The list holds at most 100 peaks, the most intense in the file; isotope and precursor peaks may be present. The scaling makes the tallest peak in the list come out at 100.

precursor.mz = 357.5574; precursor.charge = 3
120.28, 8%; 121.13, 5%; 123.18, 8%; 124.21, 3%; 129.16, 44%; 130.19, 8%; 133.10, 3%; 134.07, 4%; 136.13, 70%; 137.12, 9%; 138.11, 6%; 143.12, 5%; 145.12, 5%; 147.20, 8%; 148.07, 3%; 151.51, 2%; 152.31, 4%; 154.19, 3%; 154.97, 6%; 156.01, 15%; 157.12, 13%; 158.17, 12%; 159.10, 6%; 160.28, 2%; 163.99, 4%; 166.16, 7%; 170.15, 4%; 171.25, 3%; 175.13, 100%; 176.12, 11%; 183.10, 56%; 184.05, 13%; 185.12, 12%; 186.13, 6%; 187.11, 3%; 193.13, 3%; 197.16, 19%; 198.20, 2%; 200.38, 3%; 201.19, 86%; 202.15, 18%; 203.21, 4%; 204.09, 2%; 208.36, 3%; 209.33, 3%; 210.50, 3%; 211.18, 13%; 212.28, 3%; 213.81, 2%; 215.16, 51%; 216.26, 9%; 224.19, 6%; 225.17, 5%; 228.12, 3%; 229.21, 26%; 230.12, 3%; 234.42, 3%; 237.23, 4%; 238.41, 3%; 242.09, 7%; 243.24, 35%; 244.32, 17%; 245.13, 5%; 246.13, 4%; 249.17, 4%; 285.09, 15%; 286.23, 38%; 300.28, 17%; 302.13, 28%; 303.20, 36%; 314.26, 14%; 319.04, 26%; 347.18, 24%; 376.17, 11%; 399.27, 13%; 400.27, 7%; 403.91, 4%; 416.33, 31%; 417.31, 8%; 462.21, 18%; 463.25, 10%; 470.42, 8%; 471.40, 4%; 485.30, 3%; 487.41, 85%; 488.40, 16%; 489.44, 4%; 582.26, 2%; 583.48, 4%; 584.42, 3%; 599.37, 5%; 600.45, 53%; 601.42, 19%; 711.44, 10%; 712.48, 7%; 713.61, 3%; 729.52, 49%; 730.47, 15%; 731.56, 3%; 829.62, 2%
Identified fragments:
175.13 → y1 +R
303.20 → y2 +K
416.33 → y3 +I
487.41 → y4 +A
600.45 → y5 +I
201.19 → y5+++
729.52 → y6 +E
243.24 → b2 +LE
286.23 → y2-NH3
399.27 → y3-NH3
711.44 → y6-H2O
215.16 → a2
314.26 → a3
470.42 → y8-H2O++ or y4-NH3
417.31 → y3 M+1
488.40 → y4 M+1
601.42 → y5 M+1
730.47 → y6 M+1
Proposed sequence: LEVEIAIKR
Certainty: firm
PTMs: none
Theoretical neutral mass: 1069.6495 Da
Precursor mass error: +0.8 ppm
Share of listed intensity explained: 47%
Cleavages seen: 7 of 8
Protein match: E3 ubiquitin-protein ligase TRIM21 (TRIM21, P19474)
Stretches of unproven order: L1-E2

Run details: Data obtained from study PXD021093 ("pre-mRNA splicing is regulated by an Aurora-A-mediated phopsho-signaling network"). The sample originates from Homo sapiens. Sample conditions: strain: U2OS; material: whole cell extract; treatment: paclitaxel (mitotic arrest); dose: 1 µg/ml; time: 18 h; extract: anti-GFP affinity purification, on-bead digest. Cleavage enzyme: trypsin. MS/MS acquired on Orbitrap Fusion. Expect fragment mass errors of up to 0.5 m/z.